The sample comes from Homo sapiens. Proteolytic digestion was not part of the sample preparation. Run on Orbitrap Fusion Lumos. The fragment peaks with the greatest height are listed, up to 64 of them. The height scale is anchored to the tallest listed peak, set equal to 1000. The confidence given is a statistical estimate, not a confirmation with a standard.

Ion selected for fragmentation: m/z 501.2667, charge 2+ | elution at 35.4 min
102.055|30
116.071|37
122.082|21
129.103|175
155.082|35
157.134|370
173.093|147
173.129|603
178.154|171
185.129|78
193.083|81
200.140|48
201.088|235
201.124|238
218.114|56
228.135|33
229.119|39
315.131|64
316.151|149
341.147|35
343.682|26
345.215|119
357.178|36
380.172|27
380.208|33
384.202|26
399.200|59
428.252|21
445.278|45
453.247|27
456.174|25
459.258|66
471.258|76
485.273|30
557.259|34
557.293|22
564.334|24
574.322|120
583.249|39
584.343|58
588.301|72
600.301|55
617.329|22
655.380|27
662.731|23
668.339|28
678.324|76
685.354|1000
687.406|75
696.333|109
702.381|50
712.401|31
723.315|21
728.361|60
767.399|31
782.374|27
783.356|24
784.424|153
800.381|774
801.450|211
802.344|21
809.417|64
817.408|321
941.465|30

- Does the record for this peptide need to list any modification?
  Nope.

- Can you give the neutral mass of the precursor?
  1000.519 Da, which is the difference m/z − 1.00728 multiplied by 2.

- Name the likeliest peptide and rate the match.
  AENLEKVQA
P(correct): 99%
Other possibilities: nothing close

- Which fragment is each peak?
  218.114 (y2); 445.278 (y4); 574.322 (y5); 687.406 (y6); 801.450 (y7); 201.088 (b2); 315.131 (b3); 557.259 (b5); 685.354 (b6); 784.424 (b7); 428.252 (y4-NH3); 557.293 (y5-NH3); 767.399 (b7-NH3); 384.202 (b7-NH3^2+); 173.093 (a2); 357.178 (internal ENL); 485.273 (internal NLEK); 102.055 (imm. E)